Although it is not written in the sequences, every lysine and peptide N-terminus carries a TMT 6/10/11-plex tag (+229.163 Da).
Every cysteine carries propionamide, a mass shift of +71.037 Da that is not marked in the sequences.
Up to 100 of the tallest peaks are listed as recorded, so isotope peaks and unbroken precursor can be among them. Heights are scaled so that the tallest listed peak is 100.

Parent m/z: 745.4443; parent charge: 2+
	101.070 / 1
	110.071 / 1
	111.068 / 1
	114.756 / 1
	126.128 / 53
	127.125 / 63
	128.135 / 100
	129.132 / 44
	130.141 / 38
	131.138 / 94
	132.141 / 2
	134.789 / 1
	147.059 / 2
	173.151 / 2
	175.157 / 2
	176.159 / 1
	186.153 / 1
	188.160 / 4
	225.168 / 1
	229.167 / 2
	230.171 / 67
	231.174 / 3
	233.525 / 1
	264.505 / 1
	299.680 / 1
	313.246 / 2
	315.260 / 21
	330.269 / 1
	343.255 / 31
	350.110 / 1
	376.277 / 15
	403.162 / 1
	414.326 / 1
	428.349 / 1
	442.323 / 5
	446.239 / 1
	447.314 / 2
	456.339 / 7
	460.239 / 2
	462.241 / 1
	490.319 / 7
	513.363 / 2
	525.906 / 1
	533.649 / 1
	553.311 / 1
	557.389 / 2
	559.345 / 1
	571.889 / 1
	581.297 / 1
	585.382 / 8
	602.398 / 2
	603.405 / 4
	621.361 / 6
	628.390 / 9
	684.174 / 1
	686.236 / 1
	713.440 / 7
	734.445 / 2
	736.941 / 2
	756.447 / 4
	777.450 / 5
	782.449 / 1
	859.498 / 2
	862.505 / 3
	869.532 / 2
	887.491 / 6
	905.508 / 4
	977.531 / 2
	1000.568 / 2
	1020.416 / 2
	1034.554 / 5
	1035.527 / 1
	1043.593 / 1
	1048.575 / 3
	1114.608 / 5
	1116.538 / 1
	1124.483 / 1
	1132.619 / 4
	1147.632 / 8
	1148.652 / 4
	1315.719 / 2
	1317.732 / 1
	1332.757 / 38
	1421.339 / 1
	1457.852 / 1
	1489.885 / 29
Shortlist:
1. IVADQLCAK 99%
Modified residues: only the fixed ones
Theoretical neutral mass: 1488.8740 Da
Precursor error: +0.0 ppm
Source protein: IST1 homolog (Ist1, Q9CX00)
Measured neutral mass: 1488.874 Da
Marked peaks: 101.070 [imm. Q], 126.128 [reporter], 127.125 [reporter], 128.135 [reporter], 129.132 [reporter], 130.141 [reporter], 131.138 [reporter], 132.141 [reporter 13C], 230.171 [cleaved tag], 231.174 [cleaved tag 13C], 315.260 [a1], 343.255 [b1], 376.277 [y1], 414.326 [a2], 442.323 [b2], 447.314 [y2], 513.363 [b3], 621.361 [y3], 628.390 [b4], 734.445 [y4], 756.447 [b5], 862.505 [y5], 869.532 [b6], 977.531 [y6], 1048.575 [y7], 1114.608 [b8], 1147.632 [y8], 1489.885 [precursor]

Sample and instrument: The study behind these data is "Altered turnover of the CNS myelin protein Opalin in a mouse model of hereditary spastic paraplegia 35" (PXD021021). The sample under study is from Mus musculus. Sample conditions: material: brain myelin; mixed conditions: wild type and FA2H knockout at 6, 13 and 17 months. The proteins underwent trypsin digestion. Spectra from LTQ Orbitrap Velos. Where isotope peaks gave a fragment's charge, it was converted to its singly charged m/z.